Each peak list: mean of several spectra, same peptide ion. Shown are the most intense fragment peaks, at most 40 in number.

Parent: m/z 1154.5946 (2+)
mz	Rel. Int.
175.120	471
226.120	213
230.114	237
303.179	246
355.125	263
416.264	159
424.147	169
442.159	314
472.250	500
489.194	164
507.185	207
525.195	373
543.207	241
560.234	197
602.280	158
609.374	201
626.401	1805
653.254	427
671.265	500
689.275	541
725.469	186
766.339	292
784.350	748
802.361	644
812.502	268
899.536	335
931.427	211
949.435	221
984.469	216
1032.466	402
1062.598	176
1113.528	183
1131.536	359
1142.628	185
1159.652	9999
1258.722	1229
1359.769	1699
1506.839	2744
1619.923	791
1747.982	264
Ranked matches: {"EADGSTQIFTVPYSSVPLLQR": 0.99}
Modifications: none
Molecular formula: C103H162N26O34
Theoretical neutral mass: 2307.1747 Da
Intensity explained: 89%
Bonds covered: 14 of 20
Source protein: Outer membrane usher protein FimD (fimD, P30130)
Residues: 350-370
Taxon: Escherichia coli
Matched peaks:
175.120: y1
230.114: internal-TQ
303.179: y2
355.125: b4-18
416.264: y3
442.159: b5-18
543.207: b6-18
609.374: y5-17
626.401: y5
671.265: b7-18
689.275: b7
725.469: y6
784.350: b8-18
802.361: b8
812.502: y7
899.536: y8
931.427: b9-18
949.435: b9
1032.466: b10-18
1062.598: y9
1131.536: b11-18
1142.628: y10-17
1159.652: y10
1258.722: y11
1359.769: y12
1506.839: y13
1619.923: y14
1747.982: y15

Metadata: Origin (species): Escherichia coli. Fragmentation method: HCD.